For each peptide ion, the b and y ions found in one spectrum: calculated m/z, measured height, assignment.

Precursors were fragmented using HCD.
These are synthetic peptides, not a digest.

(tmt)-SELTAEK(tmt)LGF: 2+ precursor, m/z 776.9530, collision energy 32
317.202 25 b1
446.245 50 b2
559.329 38 b3
609.361 100 b7^2
660.377 25 b4
665.903 100 b8^2
693.450 38 y4
694.414 62 b9^2
731.414 25 b5
822.492 25 y5
860.456 50 b6
893.529 25 y6
994.577 38 y7
1107.661 25 y8
1236.704 12 y9

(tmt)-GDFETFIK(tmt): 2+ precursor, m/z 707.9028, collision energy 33
287.192 13 b1
376.276 93 y1
402.219 100 b2
489.360 34 y2
549.287 14 b3
636.428 30 y3
678.330 61 b4
737.476 50 y4
779.377 40 b5
866.518 22 y5
926.446 67 b6
1013.587 59 y6
1039.530 55 b7
1128.614 10 y7

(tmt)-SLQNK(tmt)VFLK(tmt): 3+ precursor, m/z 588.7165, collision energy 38
317.202 35 b1
376.276 100 y1
430.286 22 b2
489.360 36 y2
515.326 61 b5^2
558.345 33 b3
564.861 56 b6^2
603.902 25 y6^2
636.428 55 y3
638.395 40 b7^2
667.932 30 y7^2
694.937 23 b8^2
735.497 16 y4

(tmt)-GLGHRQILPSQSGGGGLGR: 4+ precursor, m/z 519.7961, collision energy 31
175.119 3 y1
230.137 1 y5^2
232.140 5 y2
258.648 2 y6^2
287.159 2 y7^2
293.510 2 b6^3
330.675 3 y8^2
331.205 7 b7^3
345.224 2 y3
368.900 14 b8^3
375.732 2 b5^2
401.250 3 b9^3
402.246 7 y4
430.261 7 b10^3
439.762 5 b6^2
459.267 14 y5
472.947 2 b11^3
486.746 2 y11^2
496.304 31 b7^2
501.958 3 b12^3
516.289 27 y6
552.846 100 b8^2
573.310 39 y7
601.372 2 b9^2
644.888 30 b10^2
660.342 45 y8
708.917 23 b11^2
752.433 3 b12^2
780.944 1 b13^2
788.401 3 y9
875.433 3 y10
972.486 1 y11
1104.684 1 b8